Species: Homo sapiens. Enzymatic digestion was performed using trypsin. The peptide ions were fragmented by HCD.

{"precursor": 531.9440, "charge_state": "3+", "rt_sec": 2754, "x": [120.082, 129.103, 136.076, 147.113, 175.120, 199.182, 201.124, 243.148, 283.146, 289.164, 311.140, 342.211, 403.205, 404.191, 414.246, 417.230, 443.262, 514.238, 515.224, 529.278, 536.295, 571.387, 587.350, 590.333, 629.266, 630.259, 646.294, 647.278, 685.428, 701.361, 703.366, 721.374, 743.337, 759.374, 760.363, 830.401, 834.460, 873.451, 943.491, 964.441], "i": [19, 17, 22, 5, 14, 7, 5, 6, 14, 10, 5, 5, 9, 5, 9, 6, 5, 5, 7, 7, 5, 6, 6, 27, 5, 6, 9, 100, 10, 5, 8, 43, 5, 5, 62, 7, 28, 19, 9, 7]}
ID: NKVTFMLLDQN[Deamidated]NR
Reliability: toss-up
Other candidates: NKVTFMLLDQ[Deamidated]NNR (long shot); NKVTFMLLDQNN[Deamidated]R (long shot)
Source protein: TNF receptor-associated factor 1 (TRAF1, Q13077) | Residues: 343-355 | Species: Homo sapiens
Ions assigned for the leading candidate:
immonium F 120.082
y1 175.120
int VT 201.124
b2 243.148
y2 289.164
b3 342.211
y3 404.191
b4 443.262
y4-H2O 514.238
y4-NH3 515.224
b5 590.333
y5-H2O 629.266
y5 647.278
b6-H2O 703.366
b6 721.374
y6-NH3 743.337
y6 760.363
b7 834.460
y7 873.451